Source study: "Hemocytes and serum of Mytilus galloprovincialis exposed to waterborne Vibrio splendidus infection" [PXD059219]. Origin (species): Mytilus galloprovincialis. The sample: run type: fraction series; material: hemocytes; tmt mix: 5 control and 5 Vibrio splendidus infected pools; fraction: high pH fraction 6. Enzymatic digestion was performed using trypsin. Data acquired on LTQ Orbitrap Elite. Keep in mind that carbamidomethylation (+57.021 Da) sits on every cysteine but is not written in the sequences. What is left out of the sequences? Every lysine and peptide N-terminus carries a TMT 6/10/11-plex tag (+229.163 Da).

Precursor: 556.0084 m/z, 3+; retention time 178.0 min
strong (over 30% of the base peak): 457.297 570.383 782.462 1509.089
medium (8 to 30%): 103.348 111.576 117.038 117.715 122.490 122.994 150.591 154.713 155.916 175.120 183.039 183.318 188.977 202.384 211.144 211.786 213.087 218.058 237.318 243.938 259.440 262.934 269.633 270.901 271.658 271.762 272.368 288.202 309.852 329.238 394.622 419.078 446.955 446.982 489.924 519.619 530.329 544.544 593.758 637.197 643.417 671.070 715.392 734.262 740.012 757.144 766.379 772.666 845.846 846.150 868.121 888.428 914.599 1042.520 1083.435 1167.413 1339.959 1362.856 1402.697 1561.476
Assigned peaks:
m/z 175.120: y1
m/z 288.202: y2
m/z 329.238: b1
m/z 457.297: b2
m/z 530.329: y4
m/z 570.383: b3
m/z 643.417: y5
m/z 782.462: b5
First choice: VQIPDLQILELR (firm, 99%)
Mods: only the fixed ones
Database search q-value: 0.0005
Species: Mytilus galloprovincialis
Measured neutral mass: 1665.003 Da
Order not shown by the fragments: P4-D5, L6-Q7, L9-E10